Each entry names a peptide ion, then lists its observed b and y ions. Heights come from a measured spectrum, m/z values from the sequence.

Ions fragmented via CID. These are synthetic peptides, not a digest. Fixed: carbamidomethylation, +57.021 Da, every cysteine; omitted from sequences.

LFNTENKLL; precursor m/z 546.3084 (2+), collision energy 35
    244.17(67) <y4^2>
    245.19(120) <y2>
    261.16(240) <b2>
    359.21(13) <y6^2>
    373.28(53) <y3>
    375.20(120) <b3>
    416.23(120) <y7^2>
    424.22(80) <b7^2>
    476.25(80) <b4>
    480.76(1000) <b8^2>
    487.32(147) <y4>
    489.77(440) <y8^2>
    605.29(107) <b5>
    616.37(93) <y5>
    717.41(120) <y6>
    719.34(27) <b6>
    831.46(547) <y7>
    847.43(333) <b7>
    960.51(560) <b8>

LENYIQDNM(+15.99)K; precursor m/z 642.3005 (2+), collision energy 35
    243.13(60) <b2>
    294.15(20) <y2>
    357.18(90) <b3>
    408.19(110) <y3>
    520.24(140) <b4>
    521.24(170) <y8^2>
    523.22(220) <y4>
    585.76(70) <y9^2>
    633.32(1000) <b5>
    651.28(180) <y5>
    761.38(70) <b6>
    764.36(270) <y6>
    876.41(110) <b7>
    927.42(110) <y7>
    990.45(20) <b8>
    1041.47(260) <y8>
    1137.49(30) <b9>
    1170.51(10) <y9>

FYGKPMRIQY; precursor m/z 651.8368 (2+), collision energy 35
    310.14(20) <y2>
    311.14(60) <b2>
    368.16(50) <b3>
    404.21(30) <y6^2>
    468.26(20) <y7^2>
    496.26(40) <b4>
    496.77(140) <y8^2>
    561.30(140) <b9^2>
    578.30(50) <y9^2>
    579.32(40) <y4>
    710.37(20) <y5>
    807.42(1000) <y6>
    880.45(20) <b7>
    935.51(20) <y7>
    992.53(140) <y8>
    993.53(70) <b8>

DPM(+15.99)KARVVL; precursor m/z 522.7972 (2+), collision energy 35
    407.72(20) <b7^2>
    416.76(60) <y7^2>
    457.25(200) <b8^2>
    465.28(1000) <y8^2>
    557.38(30) <y5>
    685.47(30) <y6>

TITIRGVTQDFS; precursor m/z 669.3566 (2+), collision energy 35
    215.14(34) <b2>
    253.12(46) <y2>
    316.19(46) <b3>
    368.15(57) <y3>
    371.23(34) <b7^2>
    429.27(11) <b4>
    485.79(34) <b9^2>
    496.20(138) <y4>
    511.77(34) <y9^2>
    543.30(299) <b10^2>
    562.29(287) <y10^2>
    585.37(230) <b5>
    597.25(333) <y5>
    616.84(1000) <b11^2>
    642.39(299) <b6>
    696.32(11) <y6>
    741.46(632) <b7>
    753.34(115) <y7>
    842.51(241) <b8>
    909.44(92) <y8>
    970.57(333) <b9>
    1022.53(80) <y9>
    1085.59(287) <b10>
    1123.57(241) <y10>

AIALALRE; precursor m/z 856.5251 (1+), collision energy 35
    256.17(200) <b3>
    304.16(50) <y2>
    369.25(220) <b4>
    417.25(60) <y3>
    440.29(540) <b5>
    488.28(70) <y4>
    553.37(180) <b6>
    601.37(100) <y5>
    672.40(90) <y6>
    709.47(1000) <b7>
    785.49(20) <y7>

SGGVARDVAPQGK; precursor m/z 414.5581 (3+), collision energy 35
    145.06(80) <b2>
    202.08(60) <b3>
    215.13(60) <y4^2>
    250.65(20) <y5^2>
    264.65(10) <b6^2>
    301.15(130) <b4>
    322.16(30) <b7^2>
    357.69(200) <y7^2>
    372.19(100) <b5>
    407.21(20) <b9^2>
    429.25(300) <y4>
    435.74(50) <y8^2>
    471.26(1000) <y9^2>
    500.28(180) <y5>
    520.80(140) <y10^2>
    528.29(20) <b6>
    549.31(700) <y11^2>
    577.82(200) <y12^2>
    599.35(30) <y6>
    643.32(30) <b7>
    714.38(30) <y7>
    742.38(20) <b8>
    813.42(20) <b9>